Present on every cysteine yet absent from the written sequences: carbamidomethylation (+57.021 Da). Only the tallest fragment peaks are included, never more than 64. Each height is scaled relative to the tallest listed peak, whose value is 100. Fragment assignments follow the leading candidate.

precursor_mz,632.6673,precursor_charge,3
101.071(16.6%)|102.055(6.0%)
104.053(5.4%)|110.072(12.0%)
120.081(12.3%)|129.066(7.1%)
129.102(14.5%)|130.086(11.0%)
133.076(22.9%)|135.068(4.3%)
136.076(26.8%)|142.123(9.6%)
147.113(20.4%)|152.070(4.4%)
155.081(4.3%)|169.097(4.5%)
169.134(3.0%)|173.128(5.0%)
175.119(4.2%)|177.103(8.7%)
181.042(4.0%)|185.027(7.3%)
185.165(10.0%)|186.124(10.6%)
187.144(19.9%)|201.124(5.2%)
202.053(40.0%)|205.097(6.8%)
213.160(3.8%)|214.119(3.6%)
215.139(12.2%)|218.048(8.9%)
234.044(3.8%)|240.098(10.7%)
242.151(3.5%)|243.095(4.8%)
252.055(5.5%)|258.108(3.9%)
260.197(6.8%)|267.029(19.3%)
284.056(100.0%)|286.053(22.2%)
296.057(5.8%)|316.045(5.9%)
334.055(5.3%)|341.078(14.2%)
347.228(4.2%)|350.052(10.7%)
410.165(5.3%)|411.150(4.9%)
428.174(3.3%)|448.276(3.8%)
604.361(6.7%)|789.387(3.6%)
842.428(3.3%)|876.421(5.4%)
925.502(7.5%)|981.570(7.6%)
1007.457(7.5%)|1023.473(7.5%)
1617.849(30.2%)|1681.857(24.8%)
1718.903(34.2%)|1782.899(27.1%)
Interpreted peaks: y17-CH4SO (1718.903); y16-CH4SO (1617.849); y17 (1782.899); imm. Y (136.076); y16 (1681.857); y1 (147.113); a2 (187.144); y1-H2O (129.102); b2 (215.139); y1-NH3 (130.086); b9 (925.502); y2 (260.197); y6 (604.361); imm. E (102.055); imm. M (104.053); y3 (347.228); y4 (448.276)
Sequence: ITGLRPGTEYGM[Oxidation]GVTSIK
Conf.: highly likely, 90%
Molecular formula: C82H138N22O27S
Monoisotopic mass: 1894.9822 Da
Error: -1.1 ppm
Share of listed intensity explained: 35%
Bonds covered: 8 of 17
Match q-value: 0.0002
Protein: Tenascin isoform X1 (tncb, A0AC58JH92)
Protein positions: 1016-1033
Observed mass: 1894.980 Da

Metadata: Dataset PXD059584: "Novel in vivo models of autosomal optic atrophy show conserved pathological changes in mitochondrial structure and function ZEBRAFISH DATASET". The sample under study is from Danio rerio. Sample conditions: material: larval heads. The protease here was trypsin. Instrument | Q Exactive. Charge deconvolution was applied to those fragments whose charge was readable.